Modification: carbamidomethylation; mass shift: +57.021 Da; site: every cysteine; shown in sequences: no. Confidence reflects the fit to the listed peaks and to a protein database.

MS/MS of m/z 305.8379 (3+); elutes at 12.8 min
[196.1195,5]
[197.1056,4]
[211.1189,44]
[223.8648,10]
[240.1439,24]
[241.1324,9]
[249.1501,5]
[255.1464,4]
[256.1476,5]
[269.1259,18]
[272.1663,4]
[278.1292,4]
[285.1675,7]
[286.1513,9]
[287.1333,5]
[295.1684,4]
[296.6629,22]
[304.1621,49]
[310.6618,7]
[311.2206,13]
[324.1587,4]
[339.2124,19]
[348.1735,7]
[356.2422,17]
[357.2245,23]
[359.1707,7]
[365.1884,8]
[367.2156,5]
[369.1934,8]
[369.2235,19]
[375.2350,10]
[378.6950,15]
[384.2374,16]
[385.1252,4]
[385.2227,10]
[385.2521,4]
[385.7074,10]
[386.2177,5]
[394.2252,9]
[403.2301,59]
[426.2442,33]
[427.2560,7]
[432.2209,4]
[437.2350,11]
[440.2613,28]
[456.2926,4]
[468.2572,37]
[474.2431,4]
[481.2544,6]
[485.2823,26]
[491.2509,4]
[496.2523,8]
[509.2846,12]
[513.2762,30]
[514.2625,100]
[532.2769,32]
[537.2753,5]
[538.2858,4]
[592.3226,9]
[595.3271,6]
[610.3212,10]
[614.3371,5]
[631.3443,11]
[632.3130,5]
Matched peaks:
211.12 y_5+++
285.17 b_2
356.24 a_3
367.22 b_3-NH3
384.24 b_3
385.22 y_6-H2O++
385.71 y_6-NH3++
394.23 y_6++
403.23 y_3
485.28 a_4
496.25 b_4-NH3
513.28 b_4
514.26 y_4-H2O
532.28 y_4
631.34 y_5
Likeliest peptide: QRVEQQK
Assignment confidence: 75%
Other contenders: QRDIDLR (prob. 5%); something else (prob. 20%)
More than one sequence is compatible with the scan.

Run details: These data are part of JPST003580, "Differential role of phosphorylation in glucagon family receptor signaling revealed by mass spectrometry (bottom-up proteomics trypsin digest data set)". organism=Homo sapiens. Sample conditions: strain: FreeStyle 293-F; material: cells; treatment: vehicle (DMSO); time: 10 min. Proteolysis: trypsin.